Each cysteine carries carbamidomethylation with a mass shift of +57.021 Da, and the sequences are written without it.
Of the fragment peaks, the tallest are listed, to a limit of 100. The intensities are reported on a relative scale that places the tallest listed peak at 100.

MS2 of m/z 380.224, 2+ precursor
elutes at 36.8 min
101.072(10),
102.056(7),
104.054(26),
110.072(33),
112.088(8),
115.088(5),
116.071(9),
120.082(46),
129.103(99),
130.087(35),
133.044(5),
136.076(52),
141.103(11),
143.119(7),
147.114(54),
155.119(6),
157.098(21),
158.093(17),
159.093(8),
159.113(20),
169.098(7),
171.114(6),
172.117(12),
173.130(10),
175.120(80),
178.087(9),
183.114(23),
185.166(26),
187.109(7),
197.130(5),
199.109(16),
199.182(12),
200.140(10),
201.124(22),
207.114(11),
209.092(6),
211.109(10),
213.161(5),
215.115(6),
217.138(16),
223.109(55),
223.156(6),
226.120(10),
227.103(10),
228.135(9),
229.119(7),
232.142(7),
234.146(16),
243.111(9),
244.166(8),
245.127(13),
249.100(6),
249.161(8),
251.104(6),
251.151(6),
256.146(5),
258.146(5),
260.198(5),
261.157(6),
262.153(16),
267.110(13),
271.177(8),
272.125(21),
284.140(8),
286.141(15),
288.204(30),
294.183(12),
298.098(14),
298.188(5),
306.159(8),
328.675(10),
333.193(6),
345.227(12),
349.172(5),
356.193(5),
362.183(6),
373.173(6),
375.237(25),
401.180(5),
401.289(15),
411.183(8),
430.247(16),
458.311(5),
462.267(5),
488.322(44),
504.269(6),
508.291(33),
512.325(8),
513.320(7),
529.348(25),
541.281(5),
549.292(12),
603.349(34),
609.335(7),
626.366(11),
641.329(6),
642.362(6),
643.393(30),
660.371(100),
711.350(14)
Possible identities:
1) VGDLISR - 99%
Monoisotopic mass: 758.4287 Da
Protein match: Mdl2p (MDL2, A0A1D8PQ34)
Position in protein: 233-239
Taxon: Candida albicans
Precursor neutral mass: 758.433 Da
Order taken from the database: none
Peaks accounted for:
112.088,immonium R-NH3
129.103,a2
157.098,b2
158.093,y1-NH3
175.120,y1
245.127,y2-NH3
262.153,y2
272.125,b3
286.141,int. GDL
375.237,y3
488.322,y4
603.349,y5
642.362,y6-H2O
660.371,y6

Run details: Source species: Candida albicans. Recorded for this sample: material: isolated mitochondria; extract: FASP trypsin digest. Digest: trypsin. The measurements used LTQ Orbitrap Elite as the mass spectrometer and HCD for fragmentation.